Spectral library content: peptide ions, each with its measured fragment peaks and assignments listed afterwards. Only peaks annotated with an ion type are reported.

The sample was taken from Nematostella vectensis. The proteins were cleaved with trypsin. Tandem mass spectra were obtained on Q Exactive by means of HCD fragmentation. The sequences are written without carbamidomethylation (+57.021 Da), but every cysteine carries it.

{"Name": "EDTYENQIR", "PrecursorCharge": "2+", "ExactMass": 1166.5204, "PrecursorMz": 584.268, "x": [84.045, 86.097, 87.056, 102.055, 136.076, 158.092, 175.119, 217.082, 227.066, 237.123, 242.149, 245.077, 265.119, 288.203, 293.113, 328.114, 346.124, 399.235, 411.707, 416.259, 491.180, 513.280, 530.304, 641.334, 659.346, 822.410, 923.461], "int": [14.1, 15.3, 2.1, 8.8, 100.0, 1.6, 36.7, 9.1, 16.8, 23.9, 2.4, 22.8, 8.4, 22.6, 7.2, 18.6, 2.3, 2.3, 2.8, 11.5, 2.9, 2.9, 58.3, 13.0, 74.4, 27.1, 20.8], "ann": ["E-H2O immonium", "L/I immonium", "N immonium", "a1", "Y immonium", "y1-NH3", "y1", "a2", "b2-H2O", "int TY-CO", "int QI", "b2", "int TY", "y2", "int YE", "b3-H2O", "b3", "y3-NH3", "y6^2", "y3", "b4-H2O", "y4-NH3", "y4", "y5-H2O", "y5", "y6", "y7"]}
Conf.: 0.99

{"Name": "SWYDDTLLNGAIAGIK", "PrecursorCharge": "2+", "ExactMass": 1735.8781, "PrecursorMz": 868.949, "x": [129.102, 130.086, 136.076, 147.113, 159.092, 217.081, 243.109, 246.124, 251.102, 256.107, 260.197, 274.119, 279.097, 314.098, 317.218, 332.108, 356.193, 388.255, 394.124, 437.183, 445.192, 465.177, 495.171, 501.340, 552.208, 572.376, 629.398, 726.416, 743.440, 750.270, 768.284, 839.500, 856.524, 863.355, 969.609, 1070.656, 1185.684, 1282.701, 1283.696, 1300.709, 1445.767, 1446.754, 1463.774], "int": [5.6, 5.9, 25.6, 12.5, 9.7, 3.1, 2.7, 77.0, 3.0, 2.6, 3.5, 100.0, 5.5, 2.9, 18.0, 5.3, 4.1, 29.0, 10.3, 6.7, 3.2, 2.5, 5.6, 11.9, 3.6, 5.0, 22.4, 3.3, 42.9, 4.9, 3.4, 3.0, 51.1, 3.8, 21.8, 15.4, 13.8, 2.7, 3.7, 24.7, 2.6, 3.0, 22.4], "ann": ["y1-H2O", "y1-NH3", "Y immonium", "y1", "W immonium", "int DT", "int NGA", "a2", "int YD-CO", "b2-H2O", "y2", "b2", "int YD", "int DDT-H2O", "y3", "int DDT", "int LNGA", "y4", "int YDD", "b3", "int DDTL", "int WYD", "int YDDT", "y5", "b4", "y6", "y7", "y8-NH3", "y8", "b6-H2O", "b6", "y9-NH3", "y9", "b7-H2O", "y10", "y11", "y12", "y13-H2O", "y13-H2O+i", "y13", "y14-H2O", "y14-NH3", "y14"]}
Conf.: 0.99